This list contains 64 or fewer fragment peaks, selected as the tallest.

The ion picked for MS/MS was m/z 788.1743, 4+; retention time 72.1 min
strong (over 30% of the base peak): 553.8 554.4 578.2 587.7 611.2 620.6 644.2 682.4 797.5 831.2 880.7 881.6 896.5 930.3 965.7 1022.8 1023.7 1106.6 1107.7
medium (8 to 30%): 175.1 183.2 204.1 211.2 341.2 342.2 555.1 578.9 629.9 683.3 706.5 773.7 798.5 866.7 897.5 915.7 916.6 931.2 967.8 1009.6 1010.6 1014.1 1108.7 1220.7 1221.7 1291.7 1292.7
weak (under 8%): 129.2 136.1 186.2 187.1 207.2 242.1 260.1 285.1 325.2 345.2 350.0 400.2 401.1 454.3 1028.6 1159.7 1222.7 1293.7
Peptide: RVFGTHTTQKELFDVVANPLVDDLIHGK
Confidence in the match: confident, 99%
Calculated monoisotopic mass: 3148.6669 Da | Error: +0.4 ppm | Matched intensity: 67% | Bonds covered: 16 of 27 | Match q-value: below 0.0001 | Protein match: Kinesin-like protein KIF23 (Kif23, E9Q5G3) | Position in protein: 77-104 | Taxon: Mus musculus | Observed mass: 3148.668 Da | Order not fixed by the main ion series: R1-H6, T8-Q9, K10-F13, D23-L24, G27-K28
Marked peaks: 186.2 [y2-H2O] | 187.1 [y2-NH3] | 204.1 [y2] | 341.2 [y3] | 350.0 [b6++] | 400.2 [b7++] | 454.3 [y4] | 553.8 [y10++] | 587.7 [b15+++] | 611.2 [y11++] | 620.6 [b16+++] | 644.2 [b17+++] | 682.4 [y6] | 683.3 [y6 isotope] | 773.7 [b13++] | 797.5 [y7] | 798.5 [y7 isotope] | 831.2 [b14++] | 880.7 [b15++] | 896.5 [y8] | 897.5 [y8 isotope] | 930.3 [b16++] | 965.7 [b17++ or y26+++] | 1009.6 [y9] | 1022.8 [b18++] | 1028.6 [b9] | 1106.6 [y10] | 1107.7 [y10 isotope] | 1220.7 [y11] | 1221.7 [y11 isotope] | 1291.7 [y12] | 1292.7 [y12 isotope]

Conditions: Sample origin: Mus musculus. The sample: strain: TX1072 female embryonic stem cell line or derived clone; material: embryonic stem cell nuclear extract; extract: anti-FLAG immunoprecipitation, on-bead digest. The proteins were cleaved with trypsin. The measurements used Orbitrap Fusion as the mass spectrometer and HCD for fragmentation. MS2 resolution: low (0.5 m/z tolerance).